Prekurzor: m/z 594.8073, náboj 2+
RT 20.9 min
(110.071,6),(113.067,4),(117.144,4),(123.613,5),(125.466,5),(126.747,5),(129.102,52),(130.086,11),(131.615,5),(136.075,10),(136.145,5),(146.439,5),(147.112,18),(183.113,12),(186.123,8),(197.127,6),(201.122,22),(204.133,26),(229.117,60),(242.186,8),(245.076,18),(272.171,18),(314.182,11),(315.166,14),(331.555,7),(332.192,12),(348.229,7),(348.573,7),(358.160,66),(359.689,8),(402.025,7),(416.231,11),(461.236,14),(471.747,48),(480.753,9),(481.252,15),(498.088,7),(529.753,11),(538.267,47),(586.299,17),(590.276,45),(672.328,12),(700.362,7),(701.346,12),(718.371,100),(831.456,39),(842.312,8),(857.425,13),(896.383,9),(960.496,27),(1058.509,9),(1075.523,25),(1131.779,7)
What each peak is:
y6: 718.371
b3: 358.160
b2: 229.117
y1-H2O: 129.102
y8-H2O++: 471.747
y9++: 538.267
y5: 590.276
y7: 831.456
y8: 960.496
y2: 204.133
y9: 1075.523
a2: 201.122
y1: 147.112
internal DE: 245.076
precursor-NH3++: 586.299
y3-NH3: 315.166
y4: 461.236
b7: 857.425
y3: 332.192
y6-NH3: 701.346
y3-H2O: 314.182
y7++: 416.231
y9-NH3++: 529.753
y1-NH3: 130.086
y8++: 480.753
y6++: 359.689
y2-H2O: 186.123
internal IK: 242.186
y6-H2O: 700.362
Interpretation: LDEIKEEQGK
Assignment confidence: almost certain, 99%
Formula: C50H85N13O20 | Mass error: -2.8 ppm | Protein: UspA domain protein (Fjoh_3232, A5FEX1) | Residues: 190-199 | Protein's organism: Flavobacterium johnsoniae | Observed mass: 1187.600 Da | Order not fixed by the main ion series: none

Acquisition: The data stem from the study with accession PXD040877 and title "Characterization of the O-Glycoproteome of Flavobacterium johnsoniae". Source organism: Flavobacterium johnsoniae UW101. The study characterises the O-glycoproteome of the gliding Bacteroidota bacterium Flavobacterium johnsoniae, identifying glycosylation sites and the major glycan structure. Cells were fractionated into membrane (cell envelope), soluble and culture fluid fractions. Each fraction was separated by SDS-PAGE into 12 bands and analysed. Sample conditions: strain: UW101; extract: SDS-PAGE gel bands, trypsin digest. Protease for the digest: trypsin. Measurements were performed with Orbitrap Fusion Lumos as the instrument.